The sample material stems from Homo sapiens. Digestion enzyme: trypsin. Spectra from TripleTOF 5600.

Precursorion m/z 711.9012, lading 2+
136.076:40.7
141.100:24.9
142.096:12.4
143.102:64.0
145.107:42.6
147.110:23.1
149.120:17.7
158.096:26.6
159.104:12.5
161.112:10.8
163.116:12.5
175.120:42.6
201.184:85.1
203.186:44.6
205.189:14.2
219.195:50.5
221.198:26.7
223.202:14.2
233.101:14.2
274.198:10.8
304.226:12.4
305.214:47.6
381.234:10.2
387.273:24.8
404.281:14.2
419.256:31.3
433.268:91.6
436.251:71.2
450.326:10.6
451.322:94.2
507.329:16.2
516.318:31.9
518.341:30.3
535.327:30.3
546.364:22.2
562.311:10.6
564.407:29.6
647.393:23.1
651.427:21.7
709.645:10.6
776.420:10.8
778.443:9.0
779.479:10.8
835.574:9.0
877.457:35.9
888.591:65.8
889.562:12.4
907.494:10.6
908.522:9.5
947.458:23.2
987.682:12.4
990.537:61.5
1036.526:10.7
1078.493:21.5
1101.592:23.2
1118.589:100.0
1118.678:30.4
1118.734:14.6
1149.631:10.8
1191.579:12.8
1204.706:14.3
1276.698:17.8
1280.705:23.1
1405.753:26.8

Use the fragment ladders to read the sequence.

The precursor appears at m/z 711.9012 with charge 2+; its neutral mass is 1421.788 Da.

y series | from C-terminus | start H2O + H+ (19.018):
y1 175.120: +156.102 = R
y3 387.273: +212.153 = possibly L/I + V
y4 516.318: +129.045 = E
y 877.457: +361.139 = a gap, not read here
y 990.537: +113.080 = L/I
From the last y ion to the intact peptide (MH+): 432.26 = Q with the terminal +304.21

Take a proton (1.007) as the start and read the b series from the N-terminus:
b1 433.268: +432.261 = Q with the terminal +304.21
b2 546.364: +113.096 = L/I
b3 647.393: +101.029 = T
b4 778.443: +131.050 = M
b5 907.494: +129.051 = E
b6 1036.526: +129.032 = E
Remaining mass between the last b ion and MH+ - H2O: 368.26 = a gap, not read here

Together the steps give (+304.21)-QLTMEE[212.153]R, with each open stretch written as its mass. Any L could be I.

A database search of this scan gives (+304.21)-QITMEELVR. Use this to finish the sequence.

- LV: calculated 212.152, observed 212.153
Calculated mass 1421.786 Da; observed 1421.788 Da.

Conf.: near certain, 99%
Identified fragments:
mz,ion
158.096,y1-NH3
175.120,y1
305.214,whole tag
387.273,y3
433.268,b1
516.318,y4
546.364,b2
647.393,b3
778.443,b4
877.457,y7
907.494,b5
990.537,y8
1036.526,b6
1149.631,b7